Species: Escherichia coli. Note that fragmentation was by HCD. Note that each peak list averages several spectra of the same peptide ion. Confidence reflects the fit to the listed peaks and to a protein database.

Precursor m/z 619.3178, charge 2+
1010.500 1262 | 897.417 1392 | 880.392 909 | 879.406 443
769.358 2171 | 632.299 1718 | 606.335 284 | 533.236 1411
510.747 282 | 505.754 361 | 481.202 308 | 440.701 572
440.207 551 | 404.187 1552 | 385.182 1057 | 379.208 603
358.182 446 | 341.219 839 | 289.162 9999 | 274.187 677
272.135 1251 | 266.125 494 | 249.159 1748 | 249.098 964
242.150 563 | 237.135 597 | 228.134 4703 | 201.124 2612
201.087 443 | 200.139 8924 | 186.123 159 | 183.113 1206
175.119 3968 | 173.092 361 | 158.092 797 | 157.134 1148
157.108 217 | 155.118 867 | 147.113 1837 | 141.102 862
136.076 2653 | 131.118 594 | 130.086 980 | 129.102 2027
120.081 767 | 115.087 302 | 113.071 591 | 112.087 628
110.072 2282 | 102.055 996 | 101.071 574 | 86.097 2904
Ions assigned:
175.119 y1 +R
289.162 y2 +N
404.187 y3 +N[+0.9840]
533.236 y4 +E
632.299 y5 +V
769.358 y6 +H
385.182 y6++
897.417 y7 +Q
1010.500 y8 +I
505.754 y8++
228.134 b2 +NI
341.219 b3 +I
606.335 b5 +QH
157.108 y1-H2O
158.092 y1-NH3
272.135 y2-NH3
879.406 y7-H2O
880.392 y7-NH3
440.207 y7-H2O++
440.701 y7-NH3++
200.139 a2
237.135 internal HV
242.150 internal IQ
266.125 internal QH
379.208 internal IQH
481.202 internal HVEN[+0.9840]
86.097 imm L/I
101.071 imm Q
102.055 imm E
110.072 imm H
112.087 imm R-NH3
Best hit: NIIQHVEN[+0.9840]NR
Probability correct: 90%
Alternatives: NIIQHVENN[+0.9840]R, 5%
PTMs: deamidation on N8 | Formula: C51H84N18O18 | Calculated monoisotopic mass: 1236.6211 Da | Share of listed intensity explained: 72% | Cleavages seen: 8 of 9 | Taxon: Escherichia coli